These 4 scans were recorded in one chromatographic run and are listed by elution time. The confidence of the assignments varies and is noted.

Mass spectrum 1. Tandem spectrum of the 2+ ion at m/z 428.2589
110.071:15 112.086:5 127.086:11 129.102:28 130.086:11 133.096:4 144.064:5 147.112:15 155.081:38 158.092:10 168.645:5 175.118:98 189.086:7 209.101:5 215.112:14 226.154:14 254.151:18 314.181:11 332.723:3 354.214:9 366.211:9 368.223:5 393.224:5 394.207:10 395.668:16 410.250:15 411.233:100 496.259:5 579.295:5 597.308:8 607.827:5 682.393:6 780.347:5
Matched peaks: none
Hits: no confident match

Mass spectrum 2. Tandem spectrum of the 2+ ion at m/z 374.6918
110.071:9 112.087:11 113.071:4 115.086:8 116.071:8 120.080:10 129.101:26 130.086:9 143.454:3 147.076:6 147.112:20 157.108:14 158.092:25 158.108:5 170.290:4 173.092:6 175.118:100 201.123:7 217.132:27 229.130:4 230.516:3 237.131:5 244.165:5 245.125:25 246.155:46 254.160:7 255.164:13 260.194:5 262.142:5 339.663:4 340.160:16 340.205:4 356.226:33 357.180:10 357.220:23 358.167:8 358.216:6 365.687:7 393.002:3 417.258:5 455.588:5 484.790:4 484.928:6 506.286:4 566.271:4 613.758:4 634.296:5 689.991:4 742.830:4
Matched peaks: none
Hits: no confident match

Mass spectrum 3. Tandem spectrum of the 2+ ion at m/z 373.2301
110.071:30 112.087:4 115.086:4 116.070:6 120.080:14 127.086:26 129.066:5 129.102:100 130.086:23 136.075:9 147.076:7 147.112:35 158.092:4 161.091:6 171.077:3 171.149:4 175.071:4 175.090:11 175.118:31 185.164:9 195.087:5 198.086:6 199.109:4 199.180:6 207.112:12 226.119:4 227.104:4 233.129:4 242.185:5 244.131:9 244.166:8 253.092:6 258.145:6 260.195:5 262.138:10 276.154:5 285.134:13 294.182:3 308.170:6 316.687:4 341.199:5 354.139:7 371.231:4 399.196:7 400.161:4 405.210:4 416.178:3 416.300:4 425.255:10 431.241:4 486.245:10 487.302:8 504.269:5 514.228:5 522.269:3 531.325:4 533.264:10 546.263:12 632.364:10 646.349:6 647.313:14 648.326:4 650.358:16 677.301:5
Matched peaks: none
Hits: no peptide assigned

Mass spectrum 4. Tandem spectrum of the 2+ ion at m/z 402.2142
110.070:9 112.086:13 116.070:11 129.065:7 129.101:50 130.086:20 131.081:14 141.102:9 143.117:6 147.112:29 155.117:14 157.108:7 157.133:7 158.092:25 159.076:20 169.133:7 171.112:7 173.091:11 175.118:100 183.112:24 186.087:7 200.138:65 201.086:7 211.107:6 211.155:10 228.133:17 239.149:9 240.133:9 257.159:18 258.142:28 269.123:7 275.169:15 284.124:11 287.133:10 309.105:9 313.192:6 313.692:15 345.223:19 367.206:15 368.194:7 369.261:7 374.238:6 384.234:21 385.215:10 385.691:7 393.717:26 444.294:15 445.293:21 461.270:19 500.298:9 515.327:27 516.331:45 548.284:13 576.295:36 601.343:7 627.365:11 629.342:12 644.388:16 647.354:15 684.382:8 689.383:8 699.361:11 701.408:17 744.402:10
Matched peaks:
147.112 y1 +K
275.169 y2 +Q
374.238 y3 +V
461.270 y4 +S
576.295 y5 +D
689.383 y6 +L
228.133 b2 +NL
129.101 y1-H2O
130.086 y1-NH3
257.159 y2-H2O
258.142 y2-NH3
211.107 b2-NH3
200.138 a2
Hits: {"NLDSVQK": "probable"}
Modifications: none | Molecular formula: C33H58N10O13 | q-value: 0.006

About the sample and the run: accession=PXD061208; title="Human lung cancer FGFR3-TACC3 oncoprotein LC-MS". Sample: Homo sapiens. The sample: strain: A549; material: cell lysate immunoprecipitate; extract: anti-FLAG immunoprecipitation. The proteins were cleaved with trypsin. Instrument: Orbitrap Exploris 480, HCD.